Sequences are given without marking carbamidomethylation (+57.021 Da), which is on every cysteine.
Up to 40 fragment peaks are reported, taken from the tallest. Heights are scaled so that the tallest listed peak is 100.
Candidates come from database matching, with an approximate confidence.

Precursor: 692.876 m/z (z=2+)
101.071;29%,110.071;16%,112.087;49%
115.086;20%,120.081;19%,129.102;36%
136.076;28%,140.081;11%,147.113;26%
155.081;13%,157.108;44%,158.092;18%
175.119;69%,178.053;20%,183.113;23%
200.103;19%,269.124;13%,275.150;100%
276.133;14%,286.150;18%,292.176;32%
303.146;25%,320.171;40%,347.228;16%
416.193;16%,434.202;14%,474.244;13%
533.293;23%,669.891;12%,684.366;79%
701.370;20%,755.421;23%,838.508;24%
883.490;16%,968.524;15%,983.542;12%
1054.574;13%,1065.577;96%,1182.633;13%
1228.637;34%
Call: RYPGPLAQQAQR (high, 99%)
Chemical formula: C60H97N21O17; Share of listed intensity explained: 61%; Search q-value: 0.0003; Neutral mass: 1383.737 Da; Residues the ladder does not order: P5-L6, Q8-Q11
Peak assignments: [(101.071, "imm(Q)"), (112.087, "imm(R-17)"), (136.076, "imm(Y)"), (155.081, "PG internal"), (157.108, "y1-18"), (158.092, "y1-17"), (175.119, "y1"), (200.103, "AQ internal"), (286.150, "y2-17"), (292.176, "a2"), (303.146, "b2-17"), (320.171, "b2"), (474.244, "b4"), (533.293, "y10^2+"), (684.366, "precursor-17^2+"), (701.370, "y6"), (755.421, "b7"), (968.524, "y9"), (1065.577, "y10"), (1228.637, "y11")]

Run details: The sample derives from Mus musculus. Conditions of this sample: extract: DDX6 immunoprecipitation. Digestion of the proteins employed trypsin. MS/MS on Q Exactive HF, fragmentation by HCD.